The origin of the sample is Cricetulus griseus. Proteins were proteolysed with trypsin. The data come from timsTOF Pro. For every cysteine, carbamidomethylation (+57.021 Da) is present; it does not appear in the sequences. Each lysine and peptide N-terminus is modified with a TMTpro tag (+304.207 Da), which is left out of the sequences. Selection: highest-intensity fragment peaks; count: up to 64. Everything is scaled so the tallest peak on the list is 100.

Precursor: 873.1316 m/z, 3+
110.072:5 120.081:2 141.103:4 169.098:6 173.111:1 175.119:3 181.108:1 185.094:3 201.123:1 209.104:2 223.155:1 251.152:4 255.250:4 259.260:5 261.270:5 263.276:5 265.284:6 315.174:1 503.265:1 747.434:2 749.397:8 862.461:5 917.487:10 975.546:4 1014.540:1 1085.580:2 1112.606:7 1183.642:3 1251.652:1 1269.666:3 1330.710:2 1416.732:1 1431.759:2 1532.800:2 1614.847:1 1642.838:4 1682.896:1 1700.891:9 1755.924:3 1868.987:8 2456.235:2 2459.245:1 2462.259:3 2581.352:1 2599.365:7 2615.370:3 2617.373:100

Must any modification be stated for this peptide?
No modifications to list.

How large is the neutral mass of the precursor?
The m/z less the proton mass (1.00728), all multiplied by 3, is 2616.373 Da.

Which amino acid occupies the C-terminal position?
Arginine, written R.

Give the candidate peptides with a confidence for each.
DLTDPAPATTFAHLDATTVLSR
Probability: 99%
Next best: -

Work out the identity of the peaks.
{"110.072": "H immonium", "120.081": "F immonium", "175.119": "y1", "747.434": "y7", "749.397": "b4", "862.461": "y8", "917.487": "b6", "975.546": "y9", "1014.540": "b7", "1085.580": "b8", "1112.606": "y10", "1183.642": "y11", "1269.666": "b10-H2O", "1330.710": "y12", "1416.732": "b11-H2O", "1431.759": "y13", "1532.800": "y14", "1614.847": "a13", "1642.838": "b13", "1682.896": "y16-H2O", "1700.891": "y16", "1755.924": "b14", "1868.987": "y18", "2617.373": "prec"}

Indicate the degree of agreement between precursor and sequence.
The calculated m/z is 873.1313, so the error is +0.4 ppm.

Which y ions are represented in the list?
y1, y7, y8, y9, y10, y11, y12, y13, y14, y16 and y18.

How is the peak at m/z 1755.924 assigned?
Peak at m/z 1755.924, assigned b14: the first 14 residues (DLTDPAPATTFAHL), charge 1+.